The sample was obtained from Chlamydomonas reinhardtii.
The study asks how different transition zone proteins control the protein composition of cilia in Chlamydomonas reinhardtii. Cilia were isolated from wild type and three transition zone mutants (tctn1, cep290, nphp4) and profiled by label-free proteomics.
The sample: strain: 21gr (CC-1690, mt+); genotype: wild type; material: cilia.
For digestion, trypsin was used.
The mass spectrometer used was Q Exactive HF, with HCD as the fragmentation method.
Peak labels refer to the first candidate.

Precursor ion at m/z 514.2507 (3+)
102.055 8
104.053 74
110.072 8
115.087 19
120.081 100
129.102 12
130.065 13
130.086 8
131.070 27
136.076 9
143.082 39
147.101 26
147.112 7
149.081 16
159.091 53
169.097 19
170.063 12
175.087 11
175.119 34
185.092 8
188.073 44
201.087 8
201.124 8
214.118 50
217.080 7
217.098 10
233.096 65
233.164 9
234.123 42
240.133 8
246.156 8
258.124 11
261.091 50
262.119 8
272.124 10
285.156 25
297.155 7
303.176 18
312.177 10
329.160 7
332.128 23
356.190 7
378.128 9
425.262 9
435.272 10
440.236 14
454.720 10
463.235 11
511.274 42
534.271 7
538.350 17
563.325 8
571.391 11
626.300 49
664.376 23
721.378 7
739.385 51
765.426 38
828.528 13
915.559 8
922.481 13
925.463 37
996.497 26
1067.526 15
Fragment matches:
175.119,y1 +R
246.156,y2 +A
303.176,y3 +G
440.236,y4 +H
511.274,y5 +A
626.300,y6 +D
739.385,y7 +L
925.463,y8 +W
463.235,y8++
996.497,y9 +A
534.271,y10++ +A
261.091,b2 +ME
332.128,b3 +A
721.378,y7-H2O
454.720,y8-NH3++
233.096,a2
115.087,int(AA-CO)
143.082,int(AA)
201.087,int(EA)
214.118,int(AAA)
258.124,int(AW)
272.124,int(EAA)
285.156,int(AAAA)
329.160,int(AAW)
102.055,Imm-E
104.053,Imm-M
110.072,Imm-H
159.091,Imm-W
Best match: MEAAAAAWLDAHGAR (almost certain)
Modifications: none | Calculated mass: 1539.7252 Da | Precursor mass error: +3.3 ppm | Share of listed intensity explained: 56% | Bond coverage: 12 of 14